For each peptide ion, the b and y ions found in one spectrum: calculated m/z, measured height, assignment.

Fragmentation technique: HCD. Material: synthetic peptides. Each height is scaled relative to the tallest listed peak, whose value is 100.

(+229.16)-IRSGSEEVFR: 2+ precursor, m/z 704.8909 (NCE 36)
175.119 <100> (y1+)
322.187 <8> (y2+)
343.254 <7> (b1+)
421.256 <29> (y3+)
494.767 <16> (b7++)
544.301 <19> (b8++)
550.298 <20> (y4+)
617.835 <13> (b9++)
859.484 <14> (b6+)
910.427 <11> (y8+)
988.526 <23> (b7+)
1087.594 <12> (b8+)
1234.663 <16> (b9+)

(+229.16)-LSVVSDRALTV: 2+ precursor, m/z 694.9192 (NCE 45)
118.086 <4> (y1+)
219.134 <30> (y2+)
343.254 <68> (b1+)
430.286 <78> (b2+)
493.795 <38> (b7++)
529.355 <100> (b3+)
559.356 <65> (y5+)
585.856 <2> (b9++)
628.423 <76> (b4+)
636.380 <3> (b10++)
674.383 <6> (y6+)
715.455 <19> (b5+)
761.415 <16> (y7+)
830.482 <41> (b6+)
860.484 <13> (y8+)
959.552 <6> (y9+)
986.583 <4> (b7+)
1046.584 <22> (y10+)

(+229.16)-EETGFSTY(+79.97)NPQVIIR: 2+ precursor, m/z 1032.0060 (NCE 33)
175.119 <100> (y1+)
288.203 <35> (y2+)
359.213 <66> (b1+)
401.287 <43> (y3+)
488.255 <83> (b2+)
500.355 <35> (y4+)
589.303 <43> (b3+)
646.325 <29> (b4+)
725.467 <57> (y6+)
793.393 <47> (b5+)
839.510 <11> (y7+)
880.425 <22> (b6+)
981.473 <15> (b7+)
1082.539 <13> (y8+)
1183.587 <14> (y9+)
1224.502 <10> (b8+)
1270.619 <27> (y10+)
1338.545 <38> (b9+)
1417.688 <7> (y11+)
1474.709 <17> (y12+)
1575.757 <15> (y13+)

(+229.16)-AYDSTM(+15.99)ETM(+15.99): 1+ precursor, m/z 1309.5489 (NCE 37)
166.053 <2> (y1+)
267.101 <3> (y2+)
301.207 <33> (b1+)
464.271 <20> (b2+)
579.298 <100> (b3+)
666.330 <29> (b4+)
767.377 <37> (b5+)
914.413 <8> (b6+)
1043.455 <3> (b7+)

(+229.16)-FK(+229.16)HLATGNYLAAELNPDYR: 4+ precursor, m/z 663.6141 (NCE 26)
175.119 <4> (y1+)
338.182 <12> (y2+)
436.281 <2> (b3++)
443.268 <5> (b8+++)
492.823 <2> (b4++)
497.622 <9> (b9+++)
528.342 <3> (b5++)
535.317 <2> (b10+++)
550.262 <6> (y4+)
558.996 <3> (b11+++)
578.866 <1> (b6++)
607.377 <3> (b7++)
663.384 <65> (b14+++)
664.398 <100> (b8++)
745.930 <21> (b9++)
777.389 <7> (y6+)
802.472 <8> (b10++)
837.990 <8> (b11++)
873.509 <3> (b12++)
906.432 <4> (y7+)
938.030 <4> (b13++)
977.469 <5> (y8+)
1048.506 <6> (y9+)

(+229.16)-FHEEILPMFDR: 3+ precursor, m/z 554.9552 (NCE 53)
175.119 <49> (y1+)
257.652 <43> (b2++)
290.146 <4> (y2+)
322.174 <26> (b3++)
377.239 <100> (b1+)
386.695 <11> (b4++)
437.214 <8> (y3+)
514.298 <75> (b2+)
568.255 <12> (y4+)
643.340 <22> (b3+)
665.308 <13> (y5+)
772.383 <10> (b4+)
778.392 <2> (y6+)

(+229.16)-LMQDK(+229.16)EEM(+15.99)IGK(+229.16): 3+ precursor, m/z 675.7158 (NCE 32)
343.254 <48> (b1+)
376.276 <22> (y1+)
433.297 <54> (y2+)
474.295 <17> (b2+)
537.823 <22> (b5++)
546.381 <33> (y3+)
602.353 <61> (b3+)
666.865 <85> (b7++)
693.417 <9> (y4+)
712.397 <7> (y8++)
717.380 <100> (b4+)
740.383 <17> (b8++)
776.426 <9> (y9++)
796.925 <9> (b9++)
822.459 <7> (y5+)
825.436 <7> (b10++)
841.947 <20> (y10++)
951.502 <4> (y6+)
1203.681 <4> (b6+)
1332.723 <2> (b7+)
1649.864 <7> (b10+)